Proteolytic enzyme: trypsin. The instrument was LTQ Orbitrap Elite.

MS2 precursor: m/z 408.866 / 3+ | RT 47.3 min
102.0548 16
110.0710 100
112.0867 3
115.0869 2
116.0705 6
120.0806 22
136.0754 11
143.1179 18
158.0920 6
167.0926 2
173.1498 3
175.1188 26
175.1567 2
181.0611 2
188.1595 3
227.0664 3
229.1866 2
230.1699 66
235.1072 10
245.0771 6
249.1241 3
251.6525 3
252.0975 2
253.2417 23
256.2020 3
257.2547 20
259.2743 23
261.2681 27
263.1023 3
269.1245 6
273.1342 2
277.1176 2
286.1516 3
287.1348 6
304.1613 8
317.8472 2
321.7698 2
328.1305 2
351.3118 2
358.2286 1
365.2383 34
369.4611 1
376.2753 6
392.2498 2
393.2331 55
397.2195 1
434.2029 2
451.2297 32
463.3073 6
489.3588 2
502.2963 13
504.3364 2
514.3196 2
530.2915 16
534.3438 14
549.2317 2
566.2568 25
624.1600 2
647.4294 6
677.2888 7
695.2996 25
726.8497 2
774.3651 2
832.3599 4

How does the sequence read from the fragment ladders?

The precursor sits at m/z 408.866 with charge 3+, so the neutral mass is 1223.576 Da.

Reading from the C-terminal end, the y series starts at water plus a proton (19.018):
y1 175.1188: +156.1010 = R
y2 304.1613: +129.0425 = E
y3 451.2297: +147.0684 = F
y4 566.2568: +115.0271 = D
y5 695.2996: +129.0428 = E
y6 832.3599: +137.0603 = H
From the final y ion to the full peptide (MH+): 392.22 = Y with the terminal +229.16

Reading the b ions from the N-terminus, with a proton (1.007) as the start:
b1 393.2331: +392.2258 = Y with the terminal +229.16
b2 530.2915: +137.0584 = H
b4 774.3651: +244.0736 = possibly D + E, or M(+15.99) + P
Delta mass, final b ion to full peptide (MH+ minus water): 432.21 = residues left unassigned

(tmt)-YHEDFER, calculated mass 1223.577 Da, is the peptide that was matched.

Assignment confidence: 0.99
Peaks accounted for:
mz,ion
175.1188,y1
304.1613,y2
451.2297,y3
566.2568,y4
695.2996,y5
832.3599,y6
393.2331,b1
530.2915,b2
774.3651,b4
158.0920,y1-NH3
286.1516,y2-H2O
287.1348,y2-NH3
434.2029,y3-NH3
549.2317,y4-NH3
677.2888,y5-H2O
365.2383,a1
502.2963,a2
227.0664,ED-H2O internal
235.1072,DF-CO internal
245.0771,ED internal
249.1241,FE-CO internal
263.1023,DF internal
277.1176,FE internal
102.0548,immonium E
110.0710,immonium H
112.0867,immonium R-NH3
120.0806,immonium F
136.0754,immonium Y
230.1699,intact tag